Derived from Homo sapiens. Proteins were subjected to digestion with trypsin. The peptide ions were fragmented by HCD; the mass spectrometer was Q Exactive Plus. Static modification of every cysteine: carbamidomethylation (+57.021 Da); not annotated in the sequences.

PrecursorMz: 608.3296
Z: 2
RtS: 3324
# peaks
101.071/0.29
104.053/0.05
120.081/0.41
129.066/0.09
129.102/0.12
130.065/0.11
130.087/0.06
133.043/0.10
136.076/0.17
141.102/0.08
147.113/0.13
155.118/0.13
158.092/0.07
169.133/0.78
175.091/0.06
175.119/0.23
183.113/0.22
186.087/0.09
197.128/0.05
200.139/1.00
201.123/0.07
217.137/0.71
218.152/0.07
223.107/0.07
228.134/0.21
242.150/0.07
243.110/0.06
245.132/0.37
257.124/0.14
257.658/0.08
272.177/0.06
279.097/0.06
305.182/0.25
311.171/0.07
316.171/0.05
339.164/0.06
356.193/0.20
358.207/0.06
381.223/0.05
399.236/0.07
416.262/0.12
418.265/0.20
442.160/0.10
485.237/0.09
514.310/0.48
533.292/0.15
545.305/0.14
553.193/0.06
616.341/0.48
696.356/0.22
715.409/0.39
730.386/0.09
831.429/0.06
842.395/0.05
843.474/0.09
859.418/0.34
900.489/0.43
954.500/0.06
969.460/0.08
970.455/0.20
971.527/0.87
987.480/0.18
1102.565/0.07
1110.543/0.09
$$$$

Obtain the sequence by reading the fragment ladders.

The precursor ion (m/z 608.3296, charge 2+) has a neutral mass of 1214.645 Da.

The y ladder begins at 19.018 (water plus a proton) and is read from the C-terminus:
y1 175.119: +156.101 = R
y3 416.262: +241.143 = a gap that may be L/I + Q (this step gives no order)
y4 545.305: +129.043 = E
y5 616.341: +71.036 = A
y6 715.409: +99.068 = V
y7 843.474: +128.065 = Q
y8 900.489: +57.015 = G
y9 971.527: +71.038 = A
y10 1102.565: +131.038 = M
Step from the final y ion to the whole peptide (MH+): 113.09 = L/I

The b-ion series, read from the N-terminus, with a start of 1.007 (one proton):
b2 245.132: +244.125 = a gap that may be F + P, or L/I + M (this step gives no order)
b3 316.171: +71.039 = A

From these steps alone: LMAGQVAE[gap 241.143]R. L stands for leucine or isoleucine, which have the same mass.

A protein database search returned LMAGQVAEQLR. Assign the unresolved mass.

The gap of 241.143 is QL, calculated 241.143.
Its calculated mass is 1214.644 Da, and the precursor gives 1214.645.

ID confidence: 0.99
Fragment ions: 971.527: y9; 217.137: a2; 616.341: y5; 900.489: y8; 715.409: y6; 245.132: b2; 101.071: imm. Q; 175.119: y1; 356.193: int AGQV; 257.124: int AGQ; 545.305: y4; 416.262: y3; 843.474: y7; 1102.565: y10; 158.092: y1-NH3; 399.236: y3-NH3; 954.500: y9-NH3; 358.207: y6 2+; 104.053: imm. M; 316.171: b3